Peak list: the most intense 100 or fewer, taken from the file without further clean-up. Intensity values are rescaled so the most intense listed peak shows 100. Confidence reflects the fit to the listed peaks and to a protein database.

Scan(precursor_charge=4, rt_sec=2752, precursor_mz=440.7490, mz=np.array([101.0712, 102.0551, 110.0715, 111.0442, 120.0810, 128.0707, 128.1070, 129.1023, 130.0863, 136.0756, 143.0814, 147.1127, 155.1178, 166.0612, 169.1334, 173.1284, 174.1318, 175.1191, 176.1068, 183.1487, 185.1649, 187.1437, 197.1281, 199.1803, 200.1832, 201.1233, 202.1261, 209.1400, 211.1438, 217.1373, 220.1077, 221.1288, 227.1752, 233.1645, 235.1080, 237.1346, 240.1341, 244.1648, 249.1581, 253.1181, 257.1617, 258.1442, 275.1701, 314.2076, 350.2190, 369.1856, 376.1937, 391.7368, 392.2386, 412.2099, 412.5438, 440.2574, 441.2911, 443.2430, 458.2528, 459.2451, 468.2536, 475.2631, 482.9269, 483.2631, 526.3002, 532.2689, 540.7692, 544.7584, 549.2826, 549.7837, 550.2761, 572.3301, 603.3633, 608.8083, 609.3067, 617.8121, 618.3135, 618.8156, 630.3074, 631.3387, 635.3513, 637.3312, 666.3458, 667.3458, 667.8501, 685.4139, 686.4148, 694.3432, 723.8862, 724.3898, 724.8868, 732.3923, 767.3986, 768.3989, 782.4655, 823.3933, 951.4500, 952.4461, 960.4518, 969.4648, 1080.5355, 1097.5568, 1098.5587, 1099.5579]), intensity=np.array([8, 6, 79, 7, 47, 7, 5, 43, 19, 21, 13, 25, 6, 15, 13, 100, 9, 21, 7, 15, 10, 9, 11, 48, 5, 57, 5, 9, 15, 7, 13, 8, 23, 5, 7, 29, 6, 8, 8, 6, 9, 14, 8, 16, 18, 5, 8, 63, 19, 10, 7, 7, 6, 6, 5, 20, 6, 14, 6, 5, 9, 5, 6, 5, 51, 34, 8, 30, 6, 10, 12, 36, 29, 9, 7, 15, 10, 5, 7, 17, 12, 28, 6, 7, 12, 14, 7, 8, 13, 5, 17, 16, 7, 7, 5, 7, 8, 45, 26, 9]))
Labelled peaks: 101.0712 immonium Q, 102.0551 immonium E, 110.0715 immonium H, 129.1023 y1-H2O, 130.0863 y1-NH3, 147.1127 y1, 173.1284 a2, 174.1318 a2+i, 201.1233 b2, 202.1261 b2+i, 257.1617 y2-H2O, 258.1442 y2-NH3, 275.1701 y2, 314.2076 b3, 350.2190 internal-LVH, 369.1856 internal-PDR, 412.2099 y10(3+), 412.5438 y10(3+)+i, 443.2430 y7(2+), 468.2536 internal-PDRV, 482.9269 y12(3+), 483.2631 y12(3+)+i, 540.7692 y9-NH3(2+), 549.2826 y9(2+), 549.7837 y9(2+)+i, 608.8083 y10-H2O(2+), 609.3067 y10-H2O(2+)+i, 617.8121 y10(2+), 618.3135 y10(2+)+i, 618.8156 y10(2+)+2i, 630.3074 y5, 667.3458 y11(2+), 667.8501 y11(2+)+i, 723.8862 y12(2+), 724.3898 y12(2+)+i, 724.8868 y12(2+)+2i, 1080.5355 y9-NH3, 1097.5568 y9, 1098.5587 y9+i, 1099.5579 y9+2i
Ranking:
1. LSLLVHPDRVPEEQK 99%
Calculated mass: 1758.9628 Da; Intensity explained: 51%; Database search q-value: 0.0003; Taxon: Drosophila melanogaster; Measured neutral mass: 1758.967 Da

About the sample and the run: Species: Drosophila melanogaster. Proteolysis: trypsin. These are HCD spectra acquired on Q Exactive.